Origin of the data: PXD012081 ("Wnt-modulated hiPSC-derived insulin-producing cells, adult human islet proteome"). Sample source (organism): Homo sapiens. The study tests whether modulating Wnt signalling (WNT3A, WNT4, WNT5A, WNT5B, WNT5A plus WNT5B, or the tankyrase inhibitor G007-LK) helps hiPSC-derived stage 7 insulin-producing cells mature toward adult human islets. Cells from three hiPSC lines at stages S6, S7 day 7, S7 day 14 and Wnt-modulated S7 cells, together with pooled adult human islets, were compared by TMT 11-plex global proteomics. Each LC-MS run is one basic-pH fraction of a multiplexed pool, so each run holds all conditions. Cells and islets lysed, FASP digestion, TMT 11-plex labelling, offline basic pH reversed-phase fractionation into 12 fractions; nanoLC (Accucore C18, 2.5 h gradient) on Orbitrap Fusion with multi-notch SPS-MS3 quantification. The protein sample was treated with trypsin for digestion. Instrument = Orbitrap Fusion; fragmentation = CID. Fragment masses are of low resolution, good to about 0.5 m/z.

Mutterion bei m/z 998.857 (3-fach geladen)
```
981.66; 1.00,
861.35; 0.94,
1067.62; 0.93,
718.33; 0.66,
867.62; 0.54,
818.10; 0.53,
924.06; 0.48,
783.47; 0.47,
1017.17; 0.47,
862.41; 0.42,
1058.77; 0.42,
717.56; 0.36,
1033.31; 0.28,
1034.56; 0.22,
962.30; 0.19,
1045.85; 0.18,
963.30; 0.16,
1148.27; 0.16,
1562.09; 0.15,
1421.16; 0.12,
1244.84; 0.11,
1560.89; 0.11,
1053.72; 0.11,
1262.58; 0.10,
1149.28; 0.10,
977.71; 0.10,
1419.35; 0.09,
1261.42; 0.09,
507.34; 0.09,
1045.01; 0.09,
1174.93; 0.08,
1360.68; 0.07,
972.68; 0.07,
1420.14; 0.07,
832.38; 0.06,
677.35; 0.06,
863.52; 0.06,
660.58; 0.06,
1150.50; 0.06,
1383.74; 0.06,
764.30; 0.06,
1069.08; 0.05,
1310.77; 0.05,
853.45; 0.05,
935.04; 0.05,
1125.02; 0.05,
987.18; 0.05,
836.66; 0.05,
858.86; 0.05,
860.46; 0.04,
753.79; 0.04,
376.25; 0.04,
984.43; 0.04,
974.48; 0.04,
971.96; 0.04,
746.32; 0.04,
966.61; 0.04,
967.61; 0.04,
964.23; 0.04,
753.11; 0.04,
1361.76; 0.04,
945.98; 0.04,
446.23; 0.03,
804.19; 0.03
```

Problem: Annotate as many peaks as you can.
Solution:
  376.25 y1
  446.23 b2
  507.34 y2
  677.35 y4
  717.56 b9(2+)
  753.11 b10(2+)
  764.30 y5
  818.10 b11(2+)
  861.35 y6
  862.41 y6+i
  867.62 b12(2+)
  924.06 b13(2+)
  962.30 y7
  981.66 b14(2+)
  1017.17 b15(2+)
  1033.31 y8
  1058.77 b16-H2O(2+) or b16-NH3(2+)
  1067.62 b16(2+)
  1125.02 y17(2+)
  1148.27 y9
  1149.28 y9+i
  1244.84 b20(2+)
  1261.42 y10
  1360.68 y11
  1361.76 y11+i

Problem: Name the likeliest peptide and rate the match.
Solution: [TMT6plex]-SEGNEK[TMT6plex]SEDAEVLDATPSGIMK[TMT6plex]
ID confidence: 99%
Other candidates: none

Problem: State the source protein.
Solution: WD repeat-containing protein 44 (WDR44, Q5JSH3), residues 865 to 886.